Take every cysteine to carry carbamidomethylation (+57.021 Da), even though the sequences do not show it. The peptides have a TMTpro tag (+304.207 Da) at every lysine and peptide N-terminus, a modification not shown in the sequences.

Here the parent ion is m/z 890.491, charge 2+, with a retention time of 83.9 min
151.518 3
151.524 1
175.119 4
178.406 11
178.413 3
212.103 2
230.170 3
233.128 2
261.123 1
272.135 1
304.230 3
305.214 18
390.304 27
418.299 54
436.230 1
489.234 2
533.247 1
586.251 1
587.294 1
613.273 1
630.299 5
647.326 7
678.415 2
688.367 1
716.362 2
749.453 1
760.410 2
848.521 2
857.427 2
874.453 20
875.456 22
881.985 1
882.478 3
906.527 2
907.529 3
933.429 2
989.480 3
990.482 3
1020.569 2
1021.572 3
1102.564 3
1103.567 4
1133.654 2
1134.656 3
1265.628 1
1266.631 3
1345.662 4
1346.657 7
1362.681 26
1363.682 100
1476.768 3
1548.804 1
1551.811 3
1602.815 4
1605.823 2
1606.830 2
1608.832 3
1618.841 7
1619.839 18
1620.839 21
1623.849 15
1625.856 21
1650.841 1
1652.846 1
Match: IPYLDNLPNFNR, probability 99%
PTMs: only the fixed ones; Theoretical neutral mass: 1778.9640 Da; Explained intensity: 42%; Bond coverage: 9 of 11; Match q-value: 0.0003; Peptide ends: one end was not made by the enzyme; Residues whose order the peaks leave open: P8-N9, F10-N11
Fragment annotation:
175.119 → y1
272.135 → y2-NH3
305.214 → cleaved tag
390.304 → a1
418.299 → b1
436.230 → y3
489.234 → internal-PYLD
533.247 → y4-NH3
630.299 → y5-NH3
647.326 → y5
678.415 → b3
716.362 → internal-PYLDNL
760.410 → y6
857.427 → y7-NH3
874.453 → y7
881.985 → precursor-NH3^2+
882.478 → precursor-NH3^2+ 13C
906.527 → b5
907.529 → b5 13C
989.480 → y8
990.482 → y8 13C
1020.569 → b6
1021.572 → b6 13C
1102.564 → y9
1133.654 → b7
1265.628 → y10
1345.662 → y11-NH3
1362.681 → y11

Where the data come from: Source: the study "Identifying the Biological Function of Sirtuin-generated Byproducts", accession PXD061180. The origin of the sample is Homo sapiens. Peptides were generated by digestion with trypsin. Setup: Orbitrap Fusion Lumos, HCD.